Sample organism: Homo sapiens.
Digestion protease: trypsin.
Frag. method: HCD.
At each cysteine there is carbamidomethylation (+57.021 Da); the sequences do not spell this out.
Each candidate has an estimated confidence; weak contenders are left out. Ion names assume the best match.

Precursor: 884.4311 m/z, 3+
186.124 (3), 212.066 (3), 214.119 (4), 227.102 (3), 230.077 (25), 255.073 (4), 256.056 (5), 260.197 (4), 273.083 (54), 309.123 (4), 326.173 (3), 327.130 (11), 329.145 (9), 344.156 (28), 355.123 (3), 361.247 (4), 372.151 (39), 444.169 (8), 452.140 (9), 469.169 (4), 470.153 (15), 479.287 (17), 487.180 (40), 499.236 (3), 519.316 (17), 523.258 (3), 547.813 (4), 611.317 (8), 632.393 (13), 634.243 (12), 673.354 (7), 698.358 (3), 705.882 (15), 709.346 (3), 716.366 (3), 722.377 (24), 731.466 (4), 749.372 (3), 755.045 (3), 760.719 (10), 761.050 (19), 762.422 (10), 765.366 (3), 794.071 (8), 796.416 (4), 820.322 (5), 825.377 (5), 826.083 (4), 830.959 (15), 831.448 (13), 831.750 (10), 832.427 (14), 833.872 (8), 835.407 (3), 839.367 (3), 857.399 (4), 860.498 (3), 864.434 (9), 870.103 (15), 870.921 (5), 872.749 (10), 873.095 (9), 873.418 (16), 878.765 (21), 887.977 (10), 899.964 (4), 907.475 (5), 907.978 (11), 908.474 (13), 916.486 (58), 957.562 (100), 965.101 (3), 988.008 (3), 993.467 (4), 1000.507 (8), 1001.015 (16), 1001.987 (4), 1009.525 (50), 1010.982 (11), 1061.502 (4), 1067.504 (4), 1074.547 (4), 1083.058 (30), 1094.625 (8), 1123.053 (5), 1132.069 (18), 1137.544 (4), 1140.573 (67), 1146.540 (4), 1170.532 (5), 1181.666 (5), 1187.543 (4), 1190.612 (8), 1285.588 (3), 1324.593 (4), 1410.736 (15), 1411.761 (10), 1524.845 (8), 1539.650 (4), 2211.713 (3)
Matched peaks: 260.197 = y2 +IK, 361.247 = y3 +T, 519.316 = y5 +GT, 632.393 = y6 +L, 731.466 = y7 +V, 860.498 = y8 +E, 957.562 = y9 +P, 479.287 = y9++, 1094.625 = y10 +H, 547.813 = y10++, 1181.666 = y11 +S, 1410.736 = y13 +TQ, 705.882 = y13++, 762.422 = y14++ +L, 830.959 = y15++ +H, 887.977 = y16++ +N, 916.486 = y17++ +G, 1009.525 = y18++ +W, 1083.058 = y19++ +F, 1140.573 = y20++ +D, 760.719 = y20+++, 831.750 = y22+++ +NV, 273.083 = b2 +(+43.01)-DN, 372.151 = b3 +V, 487.180 = b4 +D, 634.243 = b5 +F, 820.322 = b6 +W, 907.475 = y17-H2O++, 907.978 = y17-NH3++, 1000.507 = y18-H2O++, 1001.015 = y18-NH3++, 1074.547 = y19-NH3++, 1132.069 = y20-NH3++, 255.073 = b2-H2O, 256.056 = b2-NH3, 355.123 = b3-NH3, 469.169 = b4-H2O, 470.153 = b4-NH3, 1539.650 = b13-H2O, 839.367 = b14-NH3++, 1187.543 = b21-H2O++, 344.156 = a3, 878.765 = prec-NH3+++, 186.124 = internal-NV-CO, 214.119 = internal-NV, 227.102 = internal-PE, 326.173 = internal-PEV, 329.145 = internal-NVD, 761.050 = y20+++ isotope, 908.474 = y17-NH3++ isotope
First choice: (+43.01)-DNVDFWGNHLTQSHPEVLGTTIK, probability 99%
Mods: carbamylation on the N-terminus
Formula: C117H175N33O38
Cleavages seen: 19 of 22
Protein: Zinc finger protein 518A (ZNF518A, Q6AHZ1)
Protein positions: 574-596
Protein's organism: Homo sapiens
Neutral mass: 2650.271 Da
Order not fixed by the main ion series: T11-Q12, G19-T20, I22-K23